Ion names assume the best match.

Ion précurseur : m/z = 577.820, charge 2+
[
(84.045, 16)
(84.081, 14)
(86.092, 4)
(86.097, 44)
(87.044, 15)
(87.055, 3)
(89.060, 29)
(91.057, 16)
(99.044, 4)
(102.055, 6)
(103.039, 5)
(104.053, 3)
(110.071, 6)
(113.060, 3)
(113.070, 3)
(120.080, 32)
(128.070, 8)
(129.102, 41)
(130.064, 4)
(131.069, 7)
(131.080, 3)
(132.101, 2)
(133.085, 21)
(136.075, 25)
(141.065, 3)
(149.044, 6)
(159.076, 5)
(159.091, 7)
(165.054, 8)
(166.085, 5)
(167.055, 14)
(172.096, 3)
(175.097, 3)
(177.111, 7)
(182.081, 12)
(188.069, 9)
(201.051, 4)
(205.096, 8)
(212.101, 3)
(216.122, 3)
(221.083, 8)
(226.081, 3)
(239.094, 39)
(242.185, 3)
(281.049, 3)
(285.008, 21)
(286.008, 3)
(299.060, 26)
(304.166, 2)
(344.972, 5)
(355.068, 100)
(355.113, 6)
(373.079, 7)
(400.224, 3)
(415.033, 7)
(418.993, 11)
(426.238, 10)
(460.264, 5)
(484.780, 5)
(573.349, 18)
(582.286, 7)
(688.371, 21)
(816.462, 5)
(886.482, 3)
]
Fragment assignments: {"y1 +W": 205.096, "y2 +V": 304.166, "y3 +R": 460.264, "y4 +L": 573.349, "y5 +D": 688.371, "y6 +K": 816.462, "b2 +[Gln->pyro-Glu]-QN": 226.081, "b5 +LKD": 582.286, "b7^2 +LR": 426.238, "y6-17^2": 400.224, "a1": 84.045, "imm(K-17)": 84.081, "imm(L/I)": 86.097, "imm(N)": 87.055, "imm(W)": 159.091}
Ranking:
1. [Gln->pyro-Glu]-QNLKDLRVW	99%
Formula: C53H83N15O14 | Theoretical neutral mass: 1153.6244 Da | Cleavages seen: 7 of 8 | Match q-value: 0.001 | From protein: 6-phosphofructo-2-kinase/fructose-2,6-bisphosphatase 3 (PFKFB3, Q16875) | Neutral mass: 1153.625 Da

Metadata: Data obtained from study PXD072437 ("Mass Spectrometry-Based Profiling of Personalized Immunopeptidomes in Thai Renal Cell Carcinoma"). Sample from Homo sapiens. Tissue pulverised and lysed; HLA class I complexes immunopurified with W6/32 antibody on Protein G; peptides eluted in 10% acetic acid; offline RP-HPLC into 11 pooled fractions; nano LC-MS/MS on Q Exactive, label-free. These are peptides measured without any protease digest. Instrument used: Q Exactive HF.